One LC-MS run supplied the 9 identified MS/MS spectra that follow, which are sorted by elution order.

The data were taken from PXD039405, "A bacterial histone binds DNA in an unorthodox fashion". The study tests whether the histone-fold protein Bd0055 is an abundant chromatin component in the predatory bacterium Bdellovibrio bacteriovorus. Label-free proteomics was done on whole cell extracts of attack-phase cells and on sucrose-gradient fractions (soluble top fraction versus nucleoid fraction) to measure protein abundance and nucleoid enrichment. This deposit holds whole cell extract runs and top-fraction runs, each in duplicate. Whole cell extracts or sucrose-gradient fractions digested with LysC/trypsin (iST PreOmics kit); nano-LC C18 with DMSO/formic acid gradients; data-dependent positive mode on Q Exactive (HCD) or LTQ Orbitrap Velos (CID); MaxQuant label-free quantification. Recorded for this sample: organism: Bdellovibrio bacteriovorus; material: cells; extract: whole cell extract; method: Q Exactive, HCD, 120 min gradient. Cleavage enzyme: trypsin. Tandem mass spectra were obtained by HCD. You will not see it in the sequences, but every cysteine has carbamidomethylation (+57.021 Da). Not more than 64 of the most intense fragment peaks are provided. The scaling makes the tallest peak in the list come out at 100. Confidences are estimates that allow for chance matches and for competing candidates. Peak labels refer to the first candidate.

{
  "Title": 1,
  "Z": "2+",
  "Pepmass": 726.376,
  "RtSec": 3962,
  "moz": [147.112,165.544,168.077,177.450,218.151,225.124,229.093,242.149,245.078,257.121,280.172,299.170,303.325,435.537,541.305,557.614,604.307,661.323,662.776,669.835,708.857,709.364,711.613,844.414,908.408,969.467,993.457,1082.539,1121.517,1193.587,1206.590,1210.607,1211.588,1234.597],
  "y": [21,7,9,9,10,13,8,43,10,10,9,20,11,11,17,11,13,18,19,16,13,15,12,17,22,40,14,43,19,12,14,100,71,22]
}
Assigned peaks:
- y1 +K, 147.112
- y2 +A, 218.151
- y9, 969.467
- y10 +L, 1082.539
- y12 +GA, 1210.607
- y13++ +Q, 669.835
- b2 +LQ, 242.149
- b3 +G, 299.170
- b10, 993.457
- b11 +Q, 1121.517
- b12 +L, 1234.597
- y12-NH3, 1193.587
- y13-NH3++, 661.323
- b2-NH3, 225.124
Best hit: LQGALSDTQGQLAK plus a sodium ion in place of a proton (+21.982 Da), site not determined
Confidence: 90%
Species: Bdellovibrio bacteriovorus | Neutral mass: 1450.737 Da

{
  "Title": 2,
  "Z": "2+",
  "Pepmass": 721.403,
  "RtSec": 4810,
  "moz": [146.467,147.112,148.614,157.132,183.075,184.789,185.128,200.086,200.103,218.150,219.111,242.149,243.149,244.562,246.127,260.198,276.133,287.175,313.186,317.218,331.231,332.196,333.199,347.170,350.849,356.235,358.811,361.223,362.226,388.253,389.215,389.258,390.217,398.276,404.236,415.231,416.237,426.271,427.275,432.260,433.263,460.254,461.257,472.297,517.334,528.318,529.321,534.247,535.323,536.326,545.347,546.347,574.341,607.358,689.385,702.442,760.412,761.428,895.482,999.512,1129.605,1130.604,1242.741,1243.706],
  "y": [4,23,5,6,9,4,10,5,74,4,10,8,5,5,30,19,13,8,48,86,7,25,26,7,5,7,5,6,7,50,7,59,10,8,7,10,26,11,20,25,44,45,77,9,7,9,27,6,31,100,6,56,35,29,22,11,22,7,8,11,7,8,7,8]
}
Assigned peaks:
- y1 +K, 147.112
- y2 +A, 218.150
- y3 +L, 331.231
- y5 +SV, 517.334
- y7 +GN[Deamidated], 689.385
- y8 +A, 760.412
- y11 +IQQ, 1129.605
- b2 +AQ, 200.103
- b3 +I, 313.186
- b4 +I, 426.271
- y10-NH3, 999.512
- b2-NH3, 183.075
- b5-H2O, 536.326
- a4, 398.276
- y11 13C, 1130.604
Best hit: AQIIQQAGN[Deamidated]SVLAK
Confidence: 95%
Chemical formula: C62H108N18O21 | Species: Escherichia coli | Neutral mass: 1440.791 Da

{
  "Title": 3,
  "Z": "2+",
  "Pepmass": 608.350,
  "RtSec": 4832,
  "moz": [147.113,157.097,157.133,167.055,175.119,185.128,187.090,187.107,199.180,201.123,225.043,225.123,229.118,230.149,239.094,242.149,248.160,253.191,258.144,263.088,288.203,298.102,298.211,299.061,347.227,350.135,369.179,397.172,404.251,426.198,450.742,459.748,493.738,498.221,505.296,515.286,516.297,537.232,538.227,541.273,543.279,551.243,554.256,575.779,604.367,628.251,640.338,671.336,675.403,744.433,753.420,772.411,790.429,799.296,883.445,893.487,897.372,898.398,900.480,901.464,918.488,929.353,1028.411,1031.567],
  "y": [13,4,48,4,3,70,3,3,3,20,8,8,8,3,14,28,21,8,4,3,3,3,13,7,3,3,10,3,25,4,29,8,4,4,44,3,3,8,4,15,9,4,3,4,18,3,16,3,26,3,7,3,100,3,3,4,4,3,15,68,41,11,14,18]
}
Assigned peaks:
- y1 +K, 147.113
- y2 +T, 248.160
- y3 +V, 347.227
- y4 +G, 404.251
- y5 +T, 505.296
- y6 +V, 604.367
- y7 +A, 675.403
- y8 +N[Deamidated], 790.429
- y9 +Q, 918.488
- y9++, 459.748
- y10 +I, 1031.567
- b2 +AL, 185.128
- b3 +I, 298.211
- y2-H2O, 230.149
- y9-H2O, 900.480
- y9-NH3, 901.464
- y9-H2O++, 450.742
- a2, 157.133
- int(GV), 157.097
- int(VT), 201.123
- int(IQ), 242.149
- int(VTG), 258.144
Best hit: ALIQN[Deamidated]AVTGVTK
Confidence: 99%
Chemical formula: C53H94N14O18 | Species: Bdellovibrio bacteriovorus | Neutral mass: 1214.685 Da

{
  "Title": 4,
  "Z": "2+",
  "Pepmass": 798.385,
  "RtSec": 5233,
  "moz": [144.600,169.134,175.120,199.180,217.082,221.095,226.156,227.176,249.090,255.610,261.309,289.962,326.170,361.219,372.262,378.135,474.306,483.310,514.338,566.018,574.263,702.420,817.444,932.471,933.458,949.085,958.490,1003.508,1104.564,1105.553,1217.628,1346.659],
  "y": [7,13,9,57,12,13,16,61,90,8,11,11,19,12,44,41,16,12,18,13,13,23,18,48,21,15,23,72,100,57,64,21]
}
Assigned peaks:
- y1 +R, 175.120
- y3 +VS, 361.219
- y4 +I, 474.306
- y6 +EV, 702.420
- y7 +D, 817.444
- y8 +D, 932.471
- y9 +A, 1003.508
- y10 +T, 1104.564
- y11 +L, 1217.628
- y12 +E, 1346.659
- b2 +M[Oxidation]T, 249.090
- b3 +E, 378.135
- b5-H2O, 574.263
- a2, 221.095
Best hit: M[Oxidation]TELTADDEVIVSR at M+1
Confidence: 99%
Chemical formula: C65H111N17O27S | Species: Bdellovibrio bacteriovorus | Neutral mass: 1594.755 Da (M+1 peak)

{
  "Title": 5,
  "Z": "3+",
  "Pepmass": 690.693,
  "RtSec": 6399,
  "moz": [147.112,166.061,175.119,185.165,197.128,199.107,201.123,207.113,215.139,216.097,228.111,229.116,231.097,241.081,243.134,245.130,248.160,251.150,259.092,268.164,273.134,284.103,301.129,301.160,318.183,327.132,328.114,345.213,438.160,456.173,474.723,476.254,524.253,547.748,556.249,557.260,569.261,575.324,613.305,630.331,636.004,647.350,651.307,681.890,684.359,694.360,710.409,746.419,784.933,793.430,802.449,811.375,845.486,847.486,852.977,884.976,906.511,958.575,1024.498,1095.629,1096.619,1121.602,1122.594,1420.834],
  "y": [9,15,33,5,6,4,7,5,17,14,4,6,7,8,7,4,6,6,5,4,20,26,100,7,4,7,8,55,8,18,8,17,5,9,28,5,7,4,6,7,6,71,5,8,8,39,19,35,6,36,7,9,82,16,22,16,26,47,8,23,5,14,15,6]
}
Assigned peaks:
- y1 +R, 175.119
- y5, 647.350
- y6 +V, 746.419
- y7 +V, 845.486
- y8 +I, 958.575
- y9 +H, 1095.629
- y12++ +PGL, 681.890
- y13++ +G, 710.409
- y16++ +TTM[Oxidation], 884.976
- y17+++ +H, 636.004
- b2 +YH, 301.129
- b10++, 556.249
- y5-NH3, 630.331
- y16-CH4SO++, 852.977
- a2, 273.134
- prec-H2O+++, 684.359
- int(VP), 197.128
- int(ID-CO), 201.123
- int(ID), 229.116
- int(PF), 245.130
- int(LH), 251.150
- int(PGL), 268.164
Best hit: YHTTM[Oxidation]GPGLHIVVPFIDR at M+1
Confidence: 99%
Chemical formula: C95H145N25O25S | Species: Bdellovibrio bacteriovorus | Neutral mass: 2069.057 Da (M+1 peak)

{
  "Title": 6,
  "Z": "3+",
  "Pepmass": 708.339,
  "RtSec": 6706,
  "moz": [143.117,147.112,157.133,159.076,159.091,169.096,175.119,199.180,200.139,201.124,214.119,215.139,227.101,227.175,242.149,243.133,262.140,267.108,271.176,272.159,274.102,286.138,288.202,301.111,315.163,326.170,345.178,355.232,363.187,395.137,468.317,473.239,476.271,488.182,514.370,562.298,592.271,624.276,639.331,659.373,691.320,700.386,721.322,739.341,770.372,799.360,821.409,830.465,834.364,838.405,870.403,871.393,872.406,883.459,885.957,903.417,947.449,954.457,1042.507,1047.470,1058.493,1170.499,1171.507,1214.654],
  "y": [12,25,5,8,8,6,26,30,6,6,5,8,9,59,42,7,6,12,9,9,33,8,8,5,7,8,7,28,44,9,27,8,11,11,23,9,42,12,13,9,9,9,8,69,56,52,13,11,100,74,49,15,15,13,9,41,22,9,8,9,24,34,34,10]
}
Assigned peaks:
- y1 +K, 147.112
- y2 +D, 262.140
- y3 +T, 363.187
- y4 +L, 476.271
- y5 +Y, 639.331
- y6 +C, 799.360
- y7 +A, 870.403
- y10 +GDQ, 1170.499
- b2 +EH, 267.108
- b5 +PEV, 592.271
- b6 +F, 739.341
- b7 +V, 838.405
- y3-H2O, 345.178
- b6-H2O, 721.322
- b15-NH3++, 871.393
- int(LGD), 286.138
- int(GDQ), 301.111
- int(PEV), 326.170
- int(ACY), 395.137
- int(PEVF), 473.239
- y10 13C, 1171.507
Best hit: EHPEVFVLGDQACYLTDK at M+2
Confidence: 99%
Chemical formula: C94H141N23O31S | Species: Bdellovibrio bacteriovorus | Neutral mass: 2121.995 Da (M+2 peak)

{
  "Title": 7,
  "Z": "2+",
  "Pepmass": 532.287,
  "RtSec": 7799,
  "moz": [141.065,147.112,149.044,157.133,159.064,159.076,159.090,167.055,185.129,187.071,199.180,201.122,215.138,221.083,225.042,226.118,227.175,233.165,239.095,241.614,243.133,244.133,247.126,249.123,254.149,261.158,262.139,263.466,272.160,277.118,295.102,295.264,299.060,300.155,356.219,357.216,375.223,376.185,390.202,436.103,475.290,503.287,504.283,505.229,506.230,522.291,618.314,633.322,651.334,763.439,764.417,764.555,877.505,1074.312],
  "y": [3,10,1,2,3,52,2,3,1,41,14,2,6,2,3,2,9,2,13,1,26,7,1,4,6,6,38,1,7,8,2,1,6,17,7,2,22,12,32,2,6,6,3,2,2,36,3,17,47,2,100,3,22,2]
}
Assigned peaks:
- y1 +K, 147.112
- y2 +N[Deamidated], 262.139
- y3 +L, 375.223
- y4 +F, 522.291
- y5 +E, 651.334
- y6 +L, 764.417
- y7 +I, 877.505
- b2 +DA, 187.071
- b3 +I, 300.155
- y4-H2O, 504.283
- y5-H2O, 633.322
- a2, 159.076
- a3, 272.160
- int(AI-CO), 157.133
- int(AI), 185.129
- int(IL-CO), 199.180
- int(LE-CO), 215.138
- int(IL), 227.175
- int(FL-CO), 233.165
- int(LE), 243.133
- int(EF-CO), 249.123
- int(FL), 261.158
- int(EF), 277.118
- int(ILE), 356.219
- int(FLN[Deamidated]), 376.185
- int(LEF), 390.202
- int(ILEF), 503.287
- int(EFLN[Deamidated]), 505.229
Best hit: DAILEFLN[Deamidated]K
Confidence: 98%
Chemical formula: C49H78N10O16 | Species: Bdellovibrio bacteriovorus | Neutral mass: 1062.559 Da

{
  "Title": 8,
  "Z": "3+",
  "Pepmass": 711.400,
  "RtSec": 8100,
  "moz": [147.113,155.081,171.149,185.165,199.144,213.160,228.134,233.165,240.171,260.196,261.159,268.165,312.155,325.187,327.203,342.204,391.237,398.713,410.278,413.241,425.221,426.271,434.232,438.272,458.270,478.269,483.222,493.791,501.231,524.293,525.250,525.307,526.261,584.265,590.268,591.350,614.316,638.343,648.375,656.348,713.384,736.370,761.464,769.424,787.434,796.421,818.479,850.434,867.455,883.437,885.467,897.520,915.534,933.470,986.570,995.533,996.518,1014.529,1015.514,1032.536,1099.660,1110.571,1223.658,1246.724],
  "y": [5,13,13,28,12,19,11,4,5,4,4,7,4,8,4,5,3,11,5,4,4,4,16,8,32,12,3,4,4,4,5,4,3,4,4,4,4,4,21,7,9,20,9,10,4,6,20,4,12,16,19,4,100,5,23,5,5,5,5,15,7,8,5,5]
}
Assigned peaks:
- y1 +K, 147.113
- y2 +I, 260.196
- y3 +M, 391.237
- y4 +S, 478.269
- y5 +I, 591.350
- y6 +G, 648.375
- y7 +I, 761.464
- y8 +G, 818.479
- y9 +P, 915.534
- y9++, 458.270
- y10 +A, 986.570
- y10++, 493.791
- y11 +L, 1099.660
- y12 +F, 1246.724
- b2 +LV, 213.160
- b3 +E, 342.204
- b4 +A, 413.241
- b6 +SN, 614.316
- b7 +V, 713.384
- b9 +TA, 885.467
- b10 +F, 1032.536
- y9-H2O, 897.520
- b8-H2O, 796.421
- b9-H2O, 867.455
- b10-H2O, 1014.529
- b10-NH3, 1015.514
- a2, 185.165
- int(PG), 155.081
- int(GIG), 228.134
- int(FL-CO), 233.165
- int(FL), 261.159
- int(PGI), 268.165
- int(PGIG), 325.187
- int(PGIGI), 438.272
- int(PGIGIS), 525.307
Best hit: LVEASNVTAFLAPGIGISMIK at M+1
Confidence: 99%
Chemical formula: C97H163N23O28S | Species: Bdellovibrio bacteriovorus | Neutral mass: 2131.178 Da (M+1 peak)

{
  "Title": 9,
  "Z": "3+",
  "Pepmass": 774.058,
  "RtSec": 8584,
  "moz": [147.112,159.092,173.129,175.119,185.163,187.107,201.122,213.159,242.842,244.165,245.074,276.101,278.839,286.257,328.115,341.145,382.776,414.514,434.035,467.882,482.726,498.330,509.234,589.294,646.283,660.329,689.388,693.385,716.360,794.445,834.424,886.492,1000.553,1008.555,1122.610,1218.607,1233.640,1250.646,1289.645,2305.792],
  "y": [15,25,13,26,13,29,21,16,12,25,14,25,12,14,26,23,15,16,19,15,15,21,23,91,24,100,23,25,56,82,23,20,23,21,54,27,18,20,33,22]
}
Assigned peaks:
- y1 +R, 175.119
- y5, 589.294
- y6 +A, 660.329
- y8 +LI, 886.492
- y9 +N, 1000.553
- y11 +SM, 1218.607
- y12 +A, 1289.645
- b3 +GAM[Oxidation], 276.101
- b7, 646.283
Best hit: GAM[Oxidation]LADAIATVASMNLIAGELDR at M+1
Confidence: 90%
Chemical formula: C97H167N27O34S2 | Species: Bdellovibrio bacteriovorus | Neutral mass: 2319.152 Da (M+1 peak)